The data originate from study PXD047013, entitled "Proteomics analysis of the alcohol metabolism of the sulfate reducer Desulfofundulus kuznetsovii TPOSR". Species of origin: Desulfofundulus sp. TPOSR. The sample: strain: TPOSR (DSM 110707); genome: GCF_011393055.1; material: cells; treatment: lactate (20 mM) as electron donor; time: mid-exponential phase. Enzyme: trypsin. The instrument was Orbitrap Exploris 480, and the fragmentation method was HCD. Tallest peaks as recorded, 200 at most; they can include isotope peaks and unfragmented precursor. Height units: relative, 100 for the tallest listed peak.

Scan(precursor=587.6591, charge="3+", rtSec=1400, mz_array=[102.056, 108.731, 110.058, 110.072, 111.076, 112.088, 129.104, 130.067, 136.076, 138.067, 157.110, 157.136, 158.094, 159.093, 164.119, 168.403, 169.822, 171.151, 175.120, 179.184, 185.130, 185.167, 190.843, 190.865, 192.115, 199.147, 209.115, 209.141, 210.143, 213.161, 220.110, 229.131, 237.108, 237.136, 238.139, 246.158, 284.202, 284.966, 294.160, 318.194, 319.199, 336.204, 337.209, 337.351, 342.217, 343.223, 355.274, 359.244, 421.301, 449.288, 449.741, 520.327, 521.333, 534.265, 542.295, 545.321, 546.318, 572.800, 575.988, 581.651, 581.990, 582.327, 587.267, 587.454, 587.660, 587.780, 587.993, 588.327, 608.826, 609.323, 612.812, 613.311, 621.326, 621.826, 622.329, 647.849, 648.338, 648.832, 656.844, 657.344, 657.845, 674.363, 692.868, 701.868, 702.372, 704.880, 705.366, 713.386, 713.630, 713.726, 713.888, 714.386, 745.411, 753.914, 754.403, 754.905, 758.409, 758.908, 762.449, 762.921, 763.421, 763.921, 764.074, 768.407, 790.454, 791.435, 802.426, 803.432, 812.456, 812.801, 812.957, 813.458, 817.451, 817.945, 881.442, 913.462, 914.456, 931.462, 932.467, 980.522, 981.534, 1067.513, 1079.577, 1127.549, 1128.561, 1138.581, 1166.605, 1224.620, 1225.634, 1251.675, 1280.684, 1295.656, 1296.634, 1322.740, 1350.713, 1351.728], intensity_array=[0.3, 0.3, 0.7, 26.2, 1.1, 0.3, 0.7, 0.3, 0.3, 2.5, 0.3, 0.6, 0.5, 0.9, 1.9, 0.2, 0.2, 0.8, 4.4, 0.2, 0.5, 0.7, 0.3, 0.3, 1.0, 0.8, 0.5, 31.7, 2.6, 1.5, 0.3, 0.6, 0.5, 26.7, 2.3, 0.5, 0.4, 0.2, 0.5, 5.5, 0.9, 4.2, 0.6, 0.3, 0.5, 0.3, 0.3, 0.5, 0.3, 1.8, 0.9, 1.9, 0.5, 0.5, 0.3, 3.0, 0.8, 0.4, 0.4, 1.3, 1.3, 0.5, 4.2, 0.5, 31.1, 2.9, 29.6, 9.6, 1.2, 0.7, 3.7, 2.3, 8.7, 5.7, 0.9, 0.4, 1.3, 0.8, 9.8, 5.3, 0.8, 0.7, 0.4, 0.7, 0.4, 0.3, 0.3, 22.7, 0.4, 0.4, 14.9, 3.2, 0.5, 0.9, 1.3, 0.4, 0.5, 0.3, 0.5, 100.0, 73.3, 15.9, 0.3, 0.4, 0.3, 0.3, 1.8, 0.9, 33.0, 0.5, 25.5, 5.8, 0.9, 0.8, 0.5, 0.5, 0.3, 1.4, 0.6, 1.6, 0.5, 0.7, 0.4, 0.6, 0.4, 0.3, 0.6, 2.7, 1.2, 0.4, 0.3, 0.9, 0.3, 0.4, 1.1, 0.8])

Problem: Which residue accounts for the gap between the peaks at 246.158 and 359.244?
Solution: With a residue mass of 113.084, leucine or isoleucine (L/I) matches the gap of 113.086.

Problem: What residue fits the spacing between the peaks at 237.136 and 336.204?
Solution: Gap: 99.068 | Match: valine (V) | Residue mass: 99.068

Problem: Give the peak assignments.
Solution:
ion	m/z
y1+	175.120
y2+	246.158
y3+	359.244
y4+	545.321
y5+	674.363
y7+	802.426
y8+	931.462
y10++	572.800
y11++	621.326
y12++	656.844
y13++	713.386
y14++	762.921
y15++	812.456
b2+	237.136
b3+	336.204
b4+	449.288
b5+	520.327
b12++	608.826
b13++	701.868
b14++	758.409
y1-H2O+	157.110
y1-NH3+	158.094
y2-NH3+	229.131
y3-NH3+	342.217
y8-H2O+	913.462
y11-NH3+	1224.620
y11-NH3++	612.812
y12-NH3+	1295.656
y13-NH3++	704.880
y14-H2O++	753.914
y14-NH3++	754.403
b3-H2O+	318.194
b13-H2O++	692.868
a2+	209.141
p-H2O+++	581.651
p+++	587.660
int. LA-CO	157.136
int. VV-CO	171.151
int. LA	185.130
int. VL-CO	185.167
int. VV	199.147
int. VL	213.161
Imm-E	102.056
Imm-H	110.072
Imm-R-NH3	112.088
Imm-W	159.093
Imm-H isotope	111.076
a2+ isotope	210.143
b2+ isotope	238.139
b3-H2O+ isotope	319.199
b3+ isotope	337.209
b5+ isotope	521.333
p-H2O+++ isotope	581.990
p-H2O+++ 2nd isotope	582.327
p+++ isotope	587.993
p+++ 2nd isotope	588.327
b12++ isotope	609.323
y11-NH3++ isotope	613.311
y11++ isotope	621.826
y11++ 2nd isotope	622.329
y12++ isotope	657.344
y12++ 2nd isotope	657.845
b13++ isotope	702.372
y13++ isotope	713.888
y13++ 2nd isotope	714.386
y14-NH3++ isotope	754.905
b14++ isotope	758.908
y14++ isotope	763.421
y14++ 2nd isotope	763.921
y7+ isotope	803.432
y15++ isotope	812.957
y15++ 2nd isotope	813.458
y8+ isotope	932.467

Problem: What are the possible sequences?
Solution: HVVLAPGREGAEWLAR
ID confidence: confident, 99%

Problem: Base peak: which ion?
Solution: What appears at m/z 762.921 is y14++, namely the last 14 residues (VLAPGREGAEWLAR), charge 2+.

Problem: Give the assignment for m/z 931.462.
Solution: m/z 931.462 is y8+: the last 8 residues (EGAEWLAR), charge 1+.

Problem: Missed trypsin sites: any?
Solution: After R8; 1 in total.

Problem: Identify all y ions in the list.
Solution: y1, y2, y3, y4, y5, y7, y8, y10, y11, y12, y13, y14 and y15.